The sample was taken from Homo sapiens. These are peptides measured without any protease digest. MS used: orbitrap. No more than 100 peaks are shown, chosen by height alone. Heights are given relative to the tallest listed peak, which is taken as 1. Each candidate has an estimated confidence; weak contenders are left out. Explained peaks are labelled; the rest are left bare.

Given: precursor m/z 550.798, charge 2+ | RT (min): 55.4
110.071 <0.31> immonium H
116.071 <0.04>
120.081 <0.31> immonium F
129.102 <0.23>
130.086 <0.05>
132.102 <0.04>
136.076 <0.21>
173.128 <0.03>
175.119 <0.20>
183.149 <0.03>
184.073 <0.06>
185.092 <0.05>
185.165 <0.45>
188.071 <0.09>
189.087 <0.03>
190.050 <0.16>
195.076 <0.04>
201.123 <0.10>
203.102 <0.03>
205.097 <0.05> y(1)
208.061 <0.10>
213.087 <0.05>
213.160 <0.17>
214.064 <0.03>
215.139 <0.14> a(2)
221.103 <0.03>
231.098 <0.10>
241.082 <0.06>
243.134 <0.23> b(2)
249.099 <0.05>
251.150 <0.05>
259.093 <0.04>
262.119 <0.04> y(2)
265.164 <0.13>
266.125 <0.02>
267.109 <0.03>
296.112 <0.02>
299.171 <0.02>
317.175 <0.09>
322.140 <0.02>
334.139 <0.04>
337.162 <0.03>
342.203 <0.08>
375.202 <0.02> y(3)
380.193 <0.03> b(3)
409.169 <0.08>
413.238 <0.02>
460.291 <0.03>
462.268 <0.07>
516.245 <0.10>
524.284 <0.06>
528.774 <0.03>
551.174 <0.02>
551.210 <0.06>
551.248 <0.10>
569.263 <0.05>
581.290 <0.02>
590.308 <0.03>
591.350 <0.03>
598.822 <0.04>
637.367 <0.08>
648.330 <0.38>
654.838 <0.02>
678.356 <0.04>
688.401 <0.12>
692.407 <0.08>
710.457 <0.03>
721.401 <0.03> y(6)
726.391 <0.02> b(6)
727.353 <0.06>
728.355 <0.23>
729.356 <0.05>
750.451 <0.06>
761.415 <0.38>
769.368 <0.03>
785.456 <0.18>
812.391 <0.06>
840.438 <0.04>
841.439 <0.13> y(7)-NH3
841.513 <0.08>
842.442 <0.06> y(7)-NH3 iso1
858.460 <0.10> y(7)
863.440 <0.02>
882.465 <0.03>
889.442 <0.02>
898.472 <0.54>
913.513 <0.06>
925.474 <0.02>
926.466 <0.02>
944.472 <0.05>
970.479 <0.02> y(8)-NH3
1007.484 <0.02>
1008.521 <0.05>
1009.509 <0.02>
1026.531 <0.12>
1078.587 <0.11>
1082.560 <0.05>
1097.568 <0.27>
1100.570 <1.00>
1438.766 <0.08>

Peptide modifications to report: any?
Modifications to report: none.

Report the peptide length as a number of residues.
Length: 9 residues.

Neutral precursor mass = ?
That works out to 1099.581 Da: (m/z − 1.00728) × 2.

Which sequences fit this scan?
{"IEHFAKIGW": "95%"}

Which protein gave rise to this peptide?
Sterol carrier protein 2 (SCP2, P22307), residues 178 to 186.

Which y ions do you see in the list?
y1, y2, y3, y6 and y7.

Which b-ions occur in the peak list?
b2, b3 and b6.